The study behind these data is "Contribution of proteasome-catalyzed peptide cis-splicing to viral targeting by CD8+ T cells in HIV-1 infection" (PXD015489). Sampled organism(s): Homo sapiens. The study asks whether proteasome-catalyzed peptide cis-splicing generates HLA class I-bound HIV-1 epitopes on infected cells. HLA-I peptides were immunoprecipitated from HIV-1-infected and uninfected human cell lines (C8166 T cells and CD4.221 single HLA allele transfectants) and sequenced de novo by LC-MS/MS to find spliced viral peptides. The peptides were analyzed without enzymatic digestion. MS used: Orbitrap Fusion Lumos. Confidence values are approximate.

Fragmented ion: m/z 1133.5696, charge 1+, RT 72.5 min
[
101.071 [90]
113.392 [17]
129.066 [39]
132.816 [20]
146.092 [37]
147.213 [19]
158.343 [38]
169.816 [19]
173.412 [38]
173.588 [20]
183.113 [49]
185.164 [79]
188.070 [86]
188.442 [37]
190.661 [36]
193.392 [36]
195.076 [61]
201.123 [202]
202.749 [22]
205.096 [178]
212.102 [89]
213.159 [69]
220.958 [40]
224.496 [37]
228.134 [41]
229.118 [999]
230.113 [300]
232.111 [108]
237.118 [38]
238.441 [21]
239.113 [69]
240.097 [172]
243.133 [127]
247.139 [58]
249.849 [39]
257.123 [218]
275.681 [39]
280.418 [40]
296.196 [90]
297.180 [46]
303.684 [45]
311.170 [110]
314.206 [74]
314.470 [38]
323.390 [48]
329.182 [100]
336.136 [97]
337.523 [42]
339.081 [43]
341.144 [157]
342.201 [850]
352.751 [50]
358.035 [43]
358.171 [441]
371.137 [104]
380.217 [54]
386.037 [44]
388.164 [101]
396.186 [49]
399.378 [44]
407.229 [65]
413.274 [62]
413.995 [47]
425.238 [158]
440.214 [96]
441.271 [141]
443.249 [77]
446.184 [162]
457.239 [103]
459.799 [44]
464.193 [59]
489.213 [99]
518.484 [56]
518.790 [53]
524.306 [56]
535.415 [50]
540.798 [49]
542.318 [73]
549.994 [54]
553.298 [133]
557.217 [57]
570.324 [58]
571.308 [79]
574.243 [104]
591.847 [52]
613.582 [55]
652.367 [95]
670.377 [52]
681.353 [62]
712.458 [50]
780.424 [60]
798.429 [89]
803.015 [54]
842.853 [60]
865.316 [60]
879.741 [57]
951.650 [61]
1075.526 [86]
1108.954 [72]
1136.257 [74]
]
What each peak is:
- 205.096: y1
- 336.136: y2
- 464.193: y3
- 229.118: b2
- 342.201: b3
- 441.271: b4
- 542.318: b5
- 670.377: b6
- 798.429: b7
- 446.184: y3-H2O
- 574.243: y4-H2O
- 524.306: b5-H2O
- 652.367: b6-H2O
- 780.424: b7-H2O
- 201.123: a2
- 314.206: a3
- 413.274: a4
- 311.170: int. VTQ-H2O
- 329.182: int. VTQ
- 358.171: int. TQQ
- 388.164: int. QQM
- 443.249: int. ELVT
- 457.239: int. VTQQ
- 489.213: int. TQQM
- 101.071: imm Q
Peptide: VELVTQQMW (confidence 0.99)
Chemical formula: C51H80N12O15S
Error: +3.2 ppm
Matched intensity: 48%
Cleavages seen: 7 of 8
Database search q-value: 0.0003
From protein: DNA topoisomerase 2-alpha (TOP2A, P11388)
Species: Homo sapiens
Observed mass: 1132.562 Da
Order not shown by the fragments: V1-E2